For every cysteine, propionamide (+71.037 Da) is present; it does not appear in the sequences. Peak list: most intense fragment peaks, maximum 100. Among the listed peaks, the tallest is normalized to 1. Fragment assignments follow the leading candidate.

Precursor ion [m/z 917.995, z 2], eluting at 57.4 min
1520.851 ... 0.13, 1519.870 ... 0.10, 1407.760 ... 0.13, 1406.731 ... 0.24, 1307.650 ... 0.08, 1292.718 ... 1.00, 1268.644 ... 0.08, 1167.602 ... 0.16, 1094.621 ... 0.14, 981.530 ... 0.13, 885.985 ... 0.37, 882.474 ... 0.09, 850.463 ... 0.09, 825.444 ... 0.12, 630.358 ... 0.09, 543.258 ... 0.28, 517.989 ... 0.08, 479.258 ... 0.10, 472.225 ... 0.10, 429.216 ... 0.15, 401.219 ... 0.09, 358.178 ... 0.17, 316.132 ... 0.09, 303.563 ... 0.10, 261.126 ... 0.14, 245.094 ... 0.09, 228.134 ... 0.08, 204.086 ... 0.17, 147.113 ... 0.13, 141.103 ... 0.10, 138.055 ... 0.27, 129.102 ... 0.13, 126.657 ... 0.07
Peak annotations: y(1) 147.11 | y(7) 825.44 | y(9) 981.53 | y(10) 1094.62 | y(12) 1292.72 | y(16) 2+ 882.47 | b(3) 316.13 | b(4) 429.22 | b(5) 543.26 | y(1)-H2O 129.10 | b(5)-CH4SO 479.26 | a(2) 141.10 | a(4) 401.22 | precursor-CH4SO 2+ 885.99 | internal LN 228.13 | internal PM(ox) 245.09 | internal M(ox)L 261.13 | internal PM(ox)L 358.18 | internal PM(ox)LN 472.23
Call: APM(ox)LNPTLGVHEADLLK
Certainty: strong, 90%
Mods: oxidation on M3; Calculated mass: 1833.9659 Da; Matched intensity: 66%; Source protein: NAD(P) transhydrogenase, mitochondrial (NNT, P11024); Residues: 130-146; Organism: Bos taurus; Order taken from the database: P2-M3, P6-T7, G9-V10, H11-L16

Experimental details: The sample derives from Bos taurus. Recorded for this sample: strain: German Holstein; material: kidney cortex and medulla; medium: total mixed ration, 15% crude protein. Proteolysis: trypsin. The instrument was Q Exactive HF.